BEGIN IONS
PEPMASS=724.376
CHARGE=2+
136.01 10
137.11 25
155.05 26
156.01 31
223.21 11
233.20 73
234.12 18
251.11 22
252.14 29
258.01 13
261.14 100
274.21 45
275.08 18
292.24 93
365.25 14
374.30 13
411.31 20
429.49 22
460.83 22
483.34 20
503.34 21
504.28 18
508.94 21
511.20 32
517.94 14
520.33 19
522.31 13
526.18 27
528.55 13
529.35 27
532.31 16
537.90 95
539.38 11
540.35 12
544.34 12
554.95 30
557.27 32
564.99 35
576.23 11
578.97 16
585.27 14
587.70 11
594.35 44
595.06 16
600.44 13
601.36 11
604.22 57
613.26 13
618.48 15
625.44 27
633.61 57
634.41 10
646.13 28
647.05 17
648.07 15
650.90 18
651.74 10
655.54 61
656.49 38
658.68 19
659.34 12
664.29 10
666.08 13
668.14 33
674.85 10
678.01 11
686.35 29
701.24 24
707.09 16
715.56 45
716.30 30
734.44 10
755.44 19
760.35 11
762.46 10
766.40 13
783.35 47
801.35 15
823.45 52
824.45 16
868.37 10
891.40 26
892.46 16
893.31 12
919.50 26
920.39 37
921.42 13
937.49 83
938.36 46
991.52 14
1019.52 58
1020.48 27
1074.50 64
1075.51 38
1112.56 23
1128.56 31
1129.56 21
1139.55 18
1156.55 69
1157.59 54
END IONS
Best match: LFIHNHEQHHK[+8.0142] 0.99
Mods: a heavy SILAC label on K11; Molecular formula: C59[13C]6H94N20[15N]2O16; Monoisotopic mass: 1446.7360 Da; Share of listed intensity explained: 48%; Backbone bonds with an ion: 10 of 10; Source protein: Procollagen-lysine,2-oxoglutarate 5-dioxygenase 1 (PLOD1, Q02809); Position in protein: 320-330; Species: Homo sapiens
Assigned peaks: 155.05 = y1, 292.24 = y2, 557.27 = y4, 686.35 = y5, 823.45 = y6, 937.49 = y7, 1074.50 = y8, 537.90 = y8^2, 594.35 = y9^2, 668.14 = y10^2, 261.14 = b2, 374.30 = b3, 511.20 = b4, 625.44 = b5, 762.46 = b6, 891.40 = b7, 1019.52 = b8, 1156.55 = b9, 137.11 = y1-18, 274.21 = y2-18, 1139.55 = b9-17, 233.20 = a2, 483.34 = a4, 715.56 = prec-18^2, 824.45 = y6 13C, 892.46 = b7 13C, 938.36 = y7 13C, 1020.48 = b8 13C, 1075.51 = y8 13C, 1157.59 = b9 13C

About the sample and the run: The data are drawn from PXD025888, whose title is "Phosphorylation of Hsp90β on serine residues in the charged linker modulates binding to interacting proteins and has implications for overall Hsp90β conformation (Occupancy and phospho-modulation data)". The sample was taken from Homo sapiens. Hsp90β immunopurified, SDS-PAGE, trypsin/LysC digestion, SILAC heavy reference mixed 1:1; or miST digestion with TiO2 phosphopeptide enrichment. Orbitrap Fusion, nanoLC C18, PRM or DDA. Data acquired on Orbitrap Fusion. MS2 resolution: low (0.5 m/z tolerance).